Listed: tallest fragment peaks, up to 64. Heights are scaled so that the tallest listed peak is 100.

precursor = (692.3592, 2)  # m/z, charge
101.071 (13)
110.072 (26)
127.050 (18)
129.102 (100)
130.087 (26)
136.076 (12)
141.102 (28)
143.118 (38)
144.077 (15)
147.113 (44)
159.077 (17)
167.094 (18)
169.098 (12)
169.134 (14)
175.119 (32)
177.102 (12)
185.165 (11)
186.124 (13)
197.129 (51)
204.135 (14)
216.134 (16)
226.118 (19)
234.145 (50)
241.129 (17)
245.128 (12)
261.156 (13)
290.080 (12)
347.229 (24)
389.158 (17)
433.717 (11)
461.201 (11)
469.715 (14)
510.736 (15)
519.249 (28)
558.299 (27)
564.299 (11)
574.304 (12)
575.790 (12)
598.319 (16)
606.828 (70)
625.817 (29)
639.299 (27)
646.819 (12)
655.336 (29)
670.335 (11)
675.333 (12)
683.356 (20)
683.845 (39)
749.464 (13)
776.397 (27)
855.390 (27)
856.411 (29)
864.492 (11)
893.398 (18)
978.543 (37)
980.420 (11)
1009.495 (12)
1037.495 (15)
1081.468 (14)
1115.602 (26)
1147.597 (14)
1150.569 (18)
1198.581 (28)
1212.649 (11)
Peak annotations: {"110.072": "Imm-H", "129.102": "y1-H2O", "130.087": "y1-NH3", "144.077": "a1", "147.113": "y1", "216.134": "y2-H2O", "234.145": "y2", "241.129": "a2", "347.229": "y3", "389.158": "b3-NH3", "461.201": "b7-NH3(2+)", "469.715": "b7(2+)", "510.736": "b8-NH3(2+)", "519.249": "b8(2+)", "558.299": "y9(2+)", "575.790": "b9(2+)", "598.319": "y10-NH3(2+)", "606.828": "y10(2+)", "683.356": "prec-H2O(2+)", "683.845": "prec-NH3(2+)", "749.464": "y6", "864.492": "y7", "978.543": "y8", "1009.495": "a8", "1037.495": "b8", "1115.602": "y9", "1150.569": "b9", "1212.649": "y10"}
Peptide candidates:
#1 [Carbamidomethyl]-NPHNDRFVLSK 85%
#2 none of these 15%
Chemical formula: C60H94N20O18 | Share of listed intensity explained: 52% | Bonds covered: 9 of 10 | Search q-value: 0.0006

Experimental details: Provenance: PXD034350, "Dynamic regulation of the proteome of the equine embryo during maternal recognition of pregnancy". The sample originates from Equus caballus. Recorded for this sample: material: embryo (conceptus). The proteins underwent trypsin digestion. Run on Q Exactive HF, fragmented with HCD.